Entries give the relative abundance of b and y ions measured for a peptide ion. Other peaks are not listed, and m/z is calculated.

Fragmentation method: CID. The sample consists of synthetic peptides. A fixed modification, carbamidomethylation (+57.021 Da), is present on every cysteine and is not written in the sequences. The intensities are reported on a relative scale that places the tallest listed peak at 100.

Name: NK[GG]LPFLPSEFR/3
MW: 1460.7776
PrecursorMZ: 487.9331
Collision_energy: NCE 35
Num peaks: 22
175.119 3 y(1)
226.119 1 y(3)(2+)
318.161 100 y(5)(2+)
322.187 2 y(2)
357.188 11 b(2)
357.700 4 b(5)(2+)
374.703 8 y(6)(2+)
414.242 57 b(6)(2+)
451.230 4 y(3)
462.769 5 b(7)(2+)
470.272 24 b(3)
496.764 9 y(8)(2+)
506.285 2 b(8)(2+)
538.262 7 y(4)
553.306 8 y(9)(2+)
567.325 1 b(4)
570.806 2 b(9)(2+)
635.315 65 y(5)
674.375 3 y(10)(2+)
714.393 28 b(5)
748.399 4 y(6)
827.477 36 b(6)

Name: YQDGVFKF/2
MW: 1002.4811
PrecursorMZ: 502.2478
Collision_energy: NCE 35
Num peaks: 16
166.086 14 y(1)
270.663 1 y(4)(2+)
292.129 39 b(2)
294.181 13 y(2)
407.156 12 b(3)
419.708 14 b(7)(2+)
420.716 4 y(7)(2+)
441.250 19 y(3)
464.178 2 b(4)
540.318 3 y(4)
563.246 11 b(5)
597.340 16 y(5)
710.314 16 b(6)
712.366 100 y(6)
838.409 23 b(7)
840.425 10 y(7)

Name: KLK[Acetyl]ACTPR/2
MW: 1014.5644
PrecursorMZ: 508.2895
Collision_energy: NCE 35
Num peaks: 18
175.119 11 y(1)
242.186 27 b(2)
267.129 3 y(4)(2+)
272.172 14 y(2)
322.183 2 b(5)(2+)
373.219 14 y(3)
387.700 15 y(6)(2+)
412.292 21 b(3)
421.234 7 b(7)(2+)
444.242 31 y(7)(2+)
483.329 14 b(4)
533.250 27 y(4)
604.287 61 y(5)
643.360 7 b(5)
744.407 10 b(6)
774.393 100 y(6)
841.460 7 b(7)
887.477 74 y(7)

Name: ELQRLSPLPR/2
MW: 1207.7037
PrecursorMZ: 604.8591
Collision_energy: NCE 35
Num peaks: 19
175.119 3 y(1)
243.134 1 b(2)
272.172 13 y(2)
364.208 1 b(6)(2+)
371.193 1 b(3)
385.256 2 y(3)
412.735 2 b(7)(2+)
419.767 5 y(7)(2+)
482.309 29 y(4)
483.796 7 y(8)(2+)
527.294 10 b(4)
540.338 100 y(9)(2+)
569.341 41 y(5)
640.378 4 b(5)
682.425 35 y(6)
727.410 11 b(6)
824.462 1 b(7)
937.547 47 b(8)
1034.599 12 b(9)

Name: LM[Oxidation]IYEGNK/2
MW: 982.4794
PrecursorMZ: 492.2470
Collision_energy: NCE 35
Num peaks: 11
261.156 25 y(2)
318.177 7 y(3)
374.211 12 b(3)
435.705 7 y(7)(2+)
447.220 6 y(4)
537.274 3 b(4)
610.283 32 y(5)
666.317 5 b(5)
723.367 100 y(6)
837.381 2 b(7)
870.403 7 y(7)

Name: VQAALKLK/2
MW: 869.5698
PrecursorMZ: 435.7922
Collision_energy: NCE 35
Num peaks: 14
147.113 3 y(1)
228.134 32 b(2)
260.197 3 y(2)
299.171 10 b(3)
370.208 3 b(4)
386.258 15 y(7)(2+)
388.292 4 y(3)
483.293 3 b(5)
501.376 6 y(4)
572.413 17 y(5)
611.388 2 b(6)
643.450 100 y(6)
724.472 6 b(7)
771.509 3 y(7)